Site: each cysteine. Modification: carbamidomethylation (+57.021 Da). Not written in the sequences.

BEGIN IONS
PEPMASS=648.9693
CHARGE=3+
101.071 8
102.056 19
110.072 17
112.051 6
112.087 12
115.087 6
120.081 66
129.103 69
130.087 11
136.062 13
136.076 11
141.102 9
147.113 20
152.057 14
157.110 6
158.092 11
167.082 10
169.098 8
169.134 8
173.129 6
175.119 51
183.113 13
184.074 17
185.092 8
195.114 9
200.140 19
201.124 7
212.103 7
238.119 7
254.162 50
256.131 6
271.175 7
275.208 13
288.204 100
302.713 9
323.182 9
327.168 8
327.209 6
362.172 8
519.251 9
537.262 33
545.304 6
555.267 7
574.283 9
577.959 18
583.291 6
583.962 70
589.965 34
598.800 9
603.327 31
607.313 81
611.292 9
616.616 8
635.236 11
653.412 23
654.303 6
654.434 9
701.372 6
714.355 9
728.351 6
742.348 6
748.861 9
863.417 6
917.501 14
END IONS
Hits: {"AKS(ph)VNGDFEGDEELVKK": "90%"}
Chemical formula: C80H130N21O33P
Calculated mass: 1943.8878 Da
Precursor mass error: -0.9 ppm
Bond coverage: 5 of 16
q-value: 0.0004
Protein's organism: Neurospora crassa
Neutral mass: 1943.886 Da
Residues the ladder does not order: A1-K2, V4-E9, G10-V15
Peak labels: 102.056 (E immonium); 120.081 (F immonium); 129.103 (y1-H2O); 130.087 (y1-NH3); 147.113 (y1); 183.113 (b2-NH3); 184.074 (b3++); 200.140 (b2); 275.208 (y2); 917.501 (y8)

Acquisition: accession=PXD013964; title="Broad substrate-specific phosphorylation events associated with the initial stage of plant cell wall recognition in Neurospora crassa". Origin (species): Neurospora crassa. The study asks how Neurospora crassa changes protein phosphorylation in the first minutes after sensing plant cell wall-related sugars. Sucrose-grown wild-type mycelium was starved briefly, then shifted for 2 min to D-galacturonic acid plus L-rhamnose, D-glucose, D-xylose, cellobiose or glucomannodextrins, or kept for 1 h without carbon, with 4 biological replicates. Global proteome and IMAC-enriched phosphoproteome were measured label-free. Proteins were digested with trypsin. MS/MS acquired on Q Exactive.